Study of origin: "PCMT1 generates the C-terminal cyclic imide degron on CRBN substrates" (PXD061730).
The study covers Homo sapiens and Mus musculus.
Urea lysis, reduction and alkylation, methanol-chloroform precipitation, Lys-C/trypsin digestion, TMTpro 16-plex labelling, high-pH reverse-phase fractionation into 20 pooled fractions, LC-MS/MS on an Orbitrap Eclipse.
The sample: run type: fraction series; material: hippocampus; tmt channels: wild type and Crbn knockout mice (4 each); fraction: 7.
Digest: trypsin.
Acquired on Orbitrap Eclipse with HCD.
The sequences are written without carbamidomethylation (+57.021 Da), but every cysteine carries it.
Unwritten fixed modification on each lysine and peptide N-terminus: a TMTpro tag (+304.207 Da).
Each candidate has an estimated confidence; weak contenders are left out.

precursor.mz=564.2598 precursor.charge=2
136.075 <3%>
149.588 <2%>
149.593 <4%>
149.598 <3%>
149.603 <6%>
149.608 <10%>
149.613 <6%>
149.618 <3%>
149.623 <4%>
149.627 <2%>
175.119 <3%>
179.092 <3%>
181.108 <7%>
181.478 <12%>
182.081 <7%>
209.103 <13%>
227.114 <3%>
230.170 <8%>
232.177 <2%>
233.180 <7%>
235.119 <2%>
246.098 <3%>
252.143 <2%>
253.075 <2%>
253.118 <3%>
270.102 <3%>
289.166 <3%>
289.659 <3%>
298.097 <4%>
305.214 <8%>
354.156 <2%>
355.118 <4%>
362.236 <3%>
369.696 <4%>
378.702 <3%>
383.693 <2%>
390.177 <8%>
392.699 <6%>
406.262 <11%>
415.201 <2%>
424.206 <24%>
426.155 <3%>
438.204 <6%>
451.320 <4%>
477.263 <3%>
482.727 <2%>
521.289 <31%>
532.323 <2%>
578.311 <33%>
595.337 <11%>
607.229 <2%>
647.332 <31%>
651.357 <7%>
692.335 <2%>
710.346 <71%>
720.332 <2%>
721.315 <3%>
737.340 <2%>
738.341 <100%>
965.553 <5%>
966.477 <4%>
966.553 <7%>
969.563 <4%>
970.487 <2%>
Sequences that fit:
1. TDGCHAY, 98%
Chemical formula: C41[13C]7H71N11[15N]2O16S | Calculated monoisotopic mass: 1126.5038 Da | Precursor error: +1.1 ppm | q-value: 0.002
Peak assignments:
136.075 <3%> Imm-Y
149.588 <2%> n/a
149.593 <4%> n/a
149.598 <3%> n/a
149.603 <6%> n/a
149.608 <10%> n/a
149.613 <6%> n/a
149.618 <3%> n/a
149.623 <4%> n/a
149.627 <2%> n/a
175.119 <3%> n/a
179.092 <3%> n/a
181.108 <7%> n/a
181.478 <12%> n/a
182.081 <7%> y1
209.103 <13%> n/a
227.114 <3%> n/a
230.170 <8%> n/a
232.177 <2%> n/a
233.180 <7%> n/a
235.119 <2%> n/a
246.098 <3%> n/a
252.143 <2%> n/a
253.075 <2%> n/a
253.118 <3%> y2
270.102 <3%> n/a
289.166 <3%> n/a
289.659 <3%> n/a
298.097 <4%> n/a
305.214 <8%> cleaved tag
354.156 <2%> n/a
355.118 <4%> internal-GCH
362.236 <3%> n/a
369.696 <4%> n/a
378.702 <3%> n/a
383.693 <2%> n/a
390.177 <8%> y3
392.699 <6%> n/a
406.262 <11%> b1
415.201 <2%> n/a
424.206 <24%> n/a
426.155 <3%> internal-GCHA
438.204 <6%> b5^2+
451.320 <4%> n/a
477.263 <3%> n/a
482.727 <2%> n/a
521.289 <31%> b2
532.323 <2%> n/a
578.311 <33%> b3
595.337 <11%> n/a
607.229 <2%> y5
647.332 <31%> n/a
651.357 <7%> n/a
692.335 <2%> n/a
710.346 <71%> a4
720.332 <2%> b4-H2O
721.315 <3%> n/a
737.340 <2%> n/a
738.341 <100%> b4
965.553 <5%> n/a
966.477 <4%> n/a
966.553 <7%> n/a
969.563 <4%> n/a
970.487 <2%> n/a